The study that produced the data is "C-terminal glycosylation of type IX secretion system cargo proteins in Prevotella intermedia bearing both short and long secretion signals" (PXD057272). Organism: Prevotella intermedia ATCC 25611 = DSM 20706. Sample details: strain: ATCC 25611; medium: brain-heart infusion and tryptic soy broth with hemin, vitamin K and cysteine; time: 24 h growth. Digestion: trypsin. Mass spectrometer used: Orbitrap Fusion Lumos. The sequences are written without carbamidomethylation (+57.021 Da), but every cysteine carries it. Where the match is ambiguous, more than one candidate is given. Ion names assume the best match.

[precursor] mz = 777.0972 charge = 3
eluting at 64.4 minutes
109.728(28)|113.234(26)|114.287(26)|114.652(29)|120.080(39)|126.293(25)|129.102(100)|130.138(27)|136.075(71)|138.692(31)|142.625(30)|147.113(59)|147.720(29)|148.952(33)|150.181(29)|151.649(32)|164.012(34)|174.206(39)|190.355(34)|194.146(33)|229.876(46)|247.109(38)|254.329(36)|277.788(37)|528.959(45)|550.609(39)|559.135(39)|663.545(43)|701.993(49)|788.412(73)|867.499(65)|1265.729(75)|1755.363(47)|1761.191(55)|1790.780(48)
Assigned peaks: 147.113 y1+ +K | 788.412 y8+ | 867.499 b7+ | 1265.729 b11+ | 129.102 y1-H2O+ | 136.075 imm. Y
Possible sequences: {"IRQNIIEVALDYLSAGLDPTK": "unlikely", "IRQNIIEVALDYLSAGIDPTK": "unlikely"}
Precursor neutral mass: 2328.270 Da